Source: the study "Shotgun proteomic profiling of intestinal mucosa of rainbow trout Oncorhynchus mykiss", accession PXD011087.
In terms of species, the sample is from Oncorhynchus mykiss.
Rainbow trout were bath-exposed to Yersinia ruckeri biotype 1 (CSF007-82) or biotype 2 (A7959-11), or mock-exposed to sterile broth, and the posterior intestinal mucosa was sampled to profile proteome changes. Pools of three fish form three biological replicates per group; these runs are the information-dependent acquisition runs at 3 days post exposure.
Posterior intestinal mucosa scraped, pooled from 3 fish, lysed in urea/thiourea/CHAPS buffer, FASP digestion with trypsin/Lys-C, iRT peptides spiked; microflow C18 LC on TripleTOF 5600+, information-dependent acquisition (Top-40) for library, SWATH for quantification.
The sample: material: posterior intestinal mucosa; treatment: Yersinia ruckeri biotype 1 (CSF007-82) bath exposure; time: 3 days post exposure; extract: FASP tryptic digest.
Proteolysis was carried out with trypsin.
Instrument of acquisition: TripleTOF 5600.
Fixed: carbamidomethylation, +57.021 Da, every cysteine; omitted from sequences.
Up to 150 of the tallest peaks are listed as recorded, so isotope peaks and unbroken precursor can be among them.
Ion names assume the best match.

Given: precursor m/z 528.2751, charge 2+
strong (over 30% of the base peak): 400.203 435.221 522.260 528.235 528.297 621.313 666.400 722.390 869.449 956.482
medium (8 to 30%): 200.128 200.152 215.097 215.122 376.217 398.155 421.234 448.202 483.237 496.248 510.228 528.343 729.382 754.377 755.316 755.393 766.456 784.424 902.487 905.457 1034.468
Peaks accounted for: y4 = 376.22 | y7 +GST = 621.31 | y9 +FT = 869.45 | y10 +S = 956.48 | b4 = 435.22
Leading candidate: VSFTGSTATGK
Confidence: 0.80
Runners-up: another sequence or form (0.20)
Neutral mass: 1054.536 Da